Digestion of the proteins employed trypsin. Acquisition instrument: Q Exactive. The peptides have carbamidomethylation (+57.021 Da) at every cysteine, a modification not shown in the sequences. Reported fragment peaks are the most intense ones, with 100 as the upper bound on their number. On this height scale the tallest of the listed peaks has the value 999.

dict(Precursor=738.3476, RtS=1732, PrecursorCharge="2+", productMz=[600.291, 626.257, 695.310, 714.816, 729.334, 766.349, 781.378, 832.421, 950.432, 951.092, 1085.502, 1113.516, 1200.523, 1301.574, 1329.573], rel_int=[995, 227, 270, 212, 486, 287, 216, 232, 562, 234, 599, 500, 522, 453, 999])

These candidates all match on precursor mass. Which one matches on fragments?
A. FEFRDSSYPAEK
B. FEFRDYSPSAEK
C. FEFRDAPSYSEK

C = FEFRDAPSYSEK. b and y ions that find a matching peak: 5 for A, 5 for B and 8 for C.

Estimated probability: 99%
Ion assignments:
m/z 1329.573: b11
m/z 600.291: y10++
m/z 1085.502: a9
m/z 950.432: b8
m/z 1200.523: b10
m/z 1113.516: b9
m/z 729.334: p-H2O++
m/z 1301.574: a11
m/z 766.349: b6
m/z 695.310: b5
m/z 781.378: y7